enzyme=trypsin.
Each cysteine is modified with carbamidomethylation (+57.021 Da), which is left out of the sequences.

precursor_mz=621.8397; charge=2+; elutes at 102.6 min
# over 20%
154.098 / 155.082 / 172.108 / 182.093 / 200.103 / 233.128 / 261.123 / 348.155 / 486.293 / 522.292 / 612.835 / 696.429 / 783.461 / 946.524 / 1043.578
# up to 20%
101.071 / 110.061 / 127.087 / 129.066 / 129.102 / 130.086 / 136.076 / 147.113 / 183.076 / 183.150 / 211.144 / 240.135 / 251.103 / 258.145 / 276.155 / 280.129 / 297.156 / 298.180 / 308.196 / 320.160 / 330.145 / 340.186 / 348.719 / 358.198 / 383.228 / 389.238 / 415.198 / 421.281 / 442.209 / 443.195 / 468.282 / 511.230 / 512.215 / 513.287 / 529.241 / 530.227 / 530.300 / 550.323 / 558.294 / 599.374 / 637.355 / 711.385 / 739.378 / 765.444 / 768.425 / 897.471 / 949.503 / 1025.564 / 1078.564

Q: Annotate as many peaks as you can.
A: 147.113 is y1 | 276.155 is y2 | 389.238 is y3 | 486.293 is y4 | 599.374 is y5 | 696.429 is y6 | 348.719 is y6²⁺ | 783.461 is y7 | 946.524 is y8 | 1043.578 is y9 | 522.292 is y9²⁺ | 200.103 is b2 | 297.156 is b3 | 129.102 is y1-H2O | 130.086 is y1-NH3 | 258.145 is y2-H2O | 468.282 is y4-H2O | 765.444 is y7-H2O | 383.228 is y7-H2O²⁺ | 1025.564 is y9-H2O | 513.287 is y9-H2O²⁺ | 182.093 is b2-H2O | 183.076 is b2-NH3 | 280.129 is b3-NH3 | 442.209 is b4-H2O | 443.195 is b4-NH3 | 529.241 is b5-H2O | 530.227 is b5-NH3 | 739.378 is b7-H2O | 1078.564 is b10-H2O | 101.071 is a1 | 172.108 is a2 | 612.835 is prec-H2O²⁺ | 183.150 is internal-PL-CO | 211.144 is internal-PL | 233.128 is internal-PY-CO | 251.103 is internal-YS | 261.123 is internal-PY | 308.196 is internal-PLP | 330.145 is internal-PYS-H2O | 340.186 is internal-PIE | 348.155 is internal-PYS | 421.281 is internal-PLPI | 550.323 is internal-PLPIE | 558.294 is internal-PYSPL | 136.076 is imm. Y

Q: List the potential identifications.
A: QAPYSPLPIEK
P(correct): 99%

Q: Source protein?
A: ATP synthase subunit alpha (atpA, P55987, Helicobacter pylori), residues 423 to 433.

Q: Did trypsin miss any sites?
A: No missed cleavages.

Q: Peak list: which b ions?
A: b2 and b3.

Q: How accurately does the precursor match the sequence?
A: Error -0.6 ppm vs. calculated m/z 621.8401.